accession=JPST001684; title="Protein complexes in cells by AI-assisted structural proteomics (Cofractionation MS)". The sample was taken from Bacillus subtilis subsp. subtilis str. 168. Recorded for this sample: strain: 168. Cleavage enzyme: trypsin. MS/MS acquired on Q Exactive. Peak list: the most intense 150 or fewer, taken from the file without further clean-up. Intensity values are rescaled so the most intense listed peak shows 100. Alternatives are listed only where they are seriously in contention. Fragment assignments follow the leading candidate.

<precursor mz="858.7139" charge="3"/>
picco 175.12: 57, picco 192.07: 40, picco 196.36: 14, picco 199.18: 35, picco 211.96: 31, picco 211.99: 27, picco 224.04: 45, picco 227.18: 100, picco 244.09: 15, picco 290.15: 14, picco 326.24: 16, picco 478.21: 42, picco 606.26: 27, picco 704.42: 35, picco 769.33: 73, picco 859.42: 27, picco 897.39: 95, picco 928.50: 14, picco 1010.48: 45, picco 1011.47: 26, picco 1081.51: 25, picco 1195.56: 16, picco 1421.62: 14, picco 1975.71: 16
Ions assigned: 175.12: y1, 290.15: y2, 478.21: y4, 606.26: y5, 769.33: y6, 897.39: y7, 1010.48: y8, 1081.51: y9, 1195.56: y10, 227.18: b2, 326.24: b3, 1421.62: y12-NH3, 199.18: a2, 244.09: internal-NE
Peptide matches:
1) ILVM[+15.9949]NEDGTM[+15.9949]NENALQYQGMDR | 0.99
Elemental formula: C104H168N30O40S3
Monoisotopic mass: 2573.1196 Da
Intensity explained: 68%
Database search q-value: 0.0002
Protein's organism: Bacillus subtilis